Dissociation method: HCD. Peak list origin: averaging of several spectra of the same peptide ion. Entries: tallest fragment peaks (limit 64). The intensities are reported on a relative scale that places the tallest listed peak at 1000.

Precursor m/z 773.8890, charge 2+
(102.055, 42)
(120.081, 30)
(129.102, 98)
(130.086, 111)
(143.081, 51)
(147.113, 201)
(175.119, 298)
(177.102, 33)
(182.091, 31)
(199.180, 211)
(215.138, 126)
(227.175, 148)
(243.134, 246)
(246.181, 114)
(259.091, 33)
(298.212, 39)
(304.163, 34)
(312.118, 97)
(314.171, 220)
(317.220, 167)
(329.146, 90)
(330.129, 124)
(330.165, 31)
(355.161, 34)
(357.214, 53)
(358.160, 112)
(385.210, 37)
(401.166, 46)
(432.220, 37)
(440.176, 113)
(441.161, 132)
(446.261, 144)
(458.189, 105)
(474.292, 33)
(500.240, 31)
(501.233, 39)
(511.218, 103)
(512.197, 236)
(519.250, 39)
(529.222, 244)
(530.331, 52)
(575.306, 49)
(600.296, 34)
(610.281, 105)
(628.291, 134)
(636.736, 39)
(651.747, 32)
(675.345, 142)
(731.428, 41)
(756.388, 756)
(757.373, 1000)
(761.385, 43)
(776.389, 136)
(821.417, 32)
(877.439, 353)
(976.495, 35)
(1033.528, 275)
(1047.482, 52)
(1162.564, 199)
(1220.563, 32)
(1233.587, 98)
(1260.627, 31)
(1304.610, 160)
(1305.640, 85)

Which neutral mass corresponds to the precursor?
Neutral mass = 2 × (m/z − 1.00728) = 1545.763 Da.

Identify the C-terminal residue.
Arginine (R)

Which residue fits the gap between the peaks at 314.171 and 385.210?
Gap of 71.039 observed, consistent with residue mass 71.037 for alanine (A).

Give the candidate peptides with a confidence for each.
IEAAEGVTTGVSAADR
Match probability: 99%

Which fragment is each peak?
102.06	E immonium
175.12	y1
215.14	a2
243.13	b2
314.17	b3
329.15	internal-AAEG
357.21	a4
385.21	b4
401.17	internal-EAAE
432.22	y4
501.23	y5-18
519.25	y5
675.35	y7
776.39	y8
877.44	y9
976.50	y10
1033.53	y11
1162.56	y12
1233.59	y13